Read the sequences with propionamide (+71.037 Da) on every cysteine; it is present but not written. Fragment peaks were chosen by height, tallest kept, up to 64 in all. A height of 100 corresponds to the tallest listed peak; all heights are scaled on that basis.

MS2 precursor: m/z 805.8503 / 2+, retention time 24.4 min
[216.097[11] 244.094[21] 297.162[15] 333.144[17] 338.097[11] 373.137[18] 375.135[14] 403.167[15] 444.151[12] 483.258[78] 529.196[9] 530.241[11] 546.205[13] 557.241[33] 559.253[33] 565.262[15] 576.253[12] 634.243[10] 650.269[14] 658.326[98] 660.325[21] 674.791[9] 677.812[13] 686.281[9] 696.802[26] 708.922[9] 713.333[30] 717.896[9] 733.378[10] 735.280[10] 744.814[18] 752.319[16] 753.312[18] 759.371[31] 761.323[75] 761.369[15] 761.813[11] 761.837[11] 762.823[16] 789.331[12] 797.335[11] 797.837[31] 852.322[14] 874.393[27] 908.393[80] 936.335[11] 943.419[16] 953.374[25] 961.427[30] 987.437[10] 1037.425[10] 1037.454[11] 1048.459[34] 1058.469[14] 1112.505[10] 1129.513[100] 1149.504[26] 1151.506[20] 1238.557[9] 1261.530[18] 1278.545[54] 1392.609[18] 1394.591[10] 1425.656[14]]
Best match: KPDSMVTN(+0.98)SSTENEA, probability 99%
Monoisotopic mass: 1609.6777 Da | Matched intensity: 46% | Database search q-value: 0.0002 | Order not shown by the fragments: K1-M5
Annotated peaks:
int. EN-CO 216.097
int. EN 244.094
y3+ 333.144
int. ENE 373.137
y5-NH3+ 546.205
b5+ 559.253
y6+ 650.269
b6+ 658.326
b13++ 696.802
b14-H2O++ 752.319
b7+ 759.371
b14++ 761.323
precursor-NH3++ 797.335
y8+ 852.322
b8+ 874.393
y9-NH3+ 936.335
b9-H2O+ 943.419
y9+ 953.374
b9+ 961.427
b10+ 1048.459
b11+ 1149.504
b12-NH3+ 1261.530
b12+ 1278.545
b13+ 1392.609

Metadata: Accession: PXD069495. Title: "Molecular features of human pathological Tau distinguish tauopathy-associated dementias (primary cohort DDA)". The analysed material came from Homo sapiens. Recorded for this sample: material: cerebral cortex; clinical group: Alzheimer disease; extract: sarkosyl-insoluble fraction. Proteins were digested with trypsin. Data were collected on timsTOF Pro.